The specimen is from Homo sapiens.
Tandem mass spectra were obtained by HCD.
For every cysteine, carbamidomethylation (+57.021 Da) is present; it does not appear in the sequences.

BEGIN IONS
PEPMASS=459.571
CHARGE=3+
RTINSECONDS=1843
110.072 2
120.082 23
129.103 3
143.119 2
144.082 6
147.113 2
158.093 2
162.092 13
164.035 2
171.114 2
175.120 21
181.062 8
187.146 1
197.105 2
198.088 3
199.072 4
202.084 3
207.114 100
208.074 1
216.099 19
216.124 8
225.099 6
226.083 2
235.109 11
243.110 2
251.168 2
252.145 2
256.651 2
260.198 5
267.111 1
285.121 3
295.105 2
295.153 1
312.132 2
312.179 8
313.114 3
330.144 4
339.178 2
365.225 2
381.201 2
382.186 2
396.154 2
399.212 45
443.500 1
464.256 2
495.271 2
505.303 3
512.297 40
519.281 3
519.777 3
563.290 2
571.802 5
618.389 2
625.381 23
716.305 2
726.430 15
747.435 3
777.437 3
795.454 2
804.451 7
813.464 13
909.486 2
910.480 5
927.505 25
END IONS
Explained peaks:
m/z 175.120: y1 +R
m/z 312.179: y2 +H
m/z 399.212: y3 +S
m/z 512.297: y4 +I
m/z 256.651: y4(2+)
m/z 625.381: y5 +L
m/z 726.430: y6 +T
m/z 813.464: y7 +S
m/z 927.505: y8 +N
m/z 464.256: y8(2+)
m/z 571.802: y10(2+) +SQ
m/z 235.109: b2 +SF
m/z 158.093: y1-17
m/z 295.153: y2-17
m/z 381.201: y3-18
m/z 382.186: y3-17
m/z 495.271: y4-17
m/z 795.454: y7-18
m/z 909.486: y8-18
m/z 910.480: y8-17
m/z 519.281: y9-18(2+)
m/z 519.777: y9-17(2+)
m/z 563.290: y10-17(2+)
m/z 207.114: a2
m/z 197.105: int. SH-28
m/z 198.088: int. SQ-18
m/z 202.084: int. NS
m/z 216.099: int. SQ
m/z 225.099: int. SH
m/z 243.110: int. QN
m/z 312.132: int. SQN-18
m/z 330.144: int. SQN
m/z 110.072: H immonium
m/z 120.082: F immonium
Rank 1: SFSQNSTLISHR, probability 99%
Share of listed intensity explained: 80%; Bonds covered: 9 of 11; Protein: Zinc finger protein 133 (ZNF133, P52736); Protein's organism: Homo sapiens; Residues whose order the peaks leave open: S1-F2, S3-Q4